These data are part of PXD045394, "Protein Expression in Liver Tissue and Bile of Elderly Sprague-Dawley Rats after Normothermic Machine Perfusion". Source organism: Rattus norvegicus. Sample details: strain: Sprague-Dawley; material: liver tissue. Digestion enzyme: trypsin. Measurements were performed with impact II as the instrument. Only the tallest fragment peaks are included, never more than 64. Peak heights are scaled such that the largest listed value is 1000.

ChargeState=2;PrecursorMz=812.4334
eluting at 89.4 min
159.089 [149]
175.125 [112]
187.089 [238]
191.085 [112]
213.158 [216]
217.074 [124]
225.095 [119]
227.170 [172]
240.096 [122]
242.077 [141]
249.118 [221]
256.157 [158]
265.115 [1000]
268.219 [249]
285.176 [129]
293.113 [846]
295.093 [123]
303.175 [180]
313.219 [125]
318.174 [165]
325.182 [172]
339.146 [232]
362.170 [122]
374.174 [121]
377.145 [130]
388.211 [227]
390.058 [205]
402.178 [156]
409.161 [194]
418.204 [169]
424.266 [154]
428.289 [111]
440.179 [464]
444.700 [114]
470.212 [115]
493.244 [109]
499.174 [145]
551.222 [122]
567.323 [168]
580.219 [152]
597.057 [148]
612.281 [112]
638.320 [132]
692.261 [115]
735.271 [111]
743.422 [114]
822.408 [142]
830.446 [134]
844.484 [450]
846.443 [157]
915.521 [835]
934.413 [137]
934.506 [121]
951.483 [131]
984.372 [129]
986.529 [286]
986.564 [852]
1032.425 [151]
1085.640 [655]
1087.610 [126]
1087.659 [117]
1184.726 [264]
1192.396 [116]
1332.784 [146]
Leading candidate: EYFVVAATLQDVIR - 0.70; anything else - 0.30
Neutral mass: 1622.852 Da
Peak assignments: [(265.115, "a2"), (293.113, "b2"), (440.179, "b3"), (638.320, "b5"), (844.484, "y7"), (915.521, "y8"), (986.564, "y9"), (1085.640, "y10")]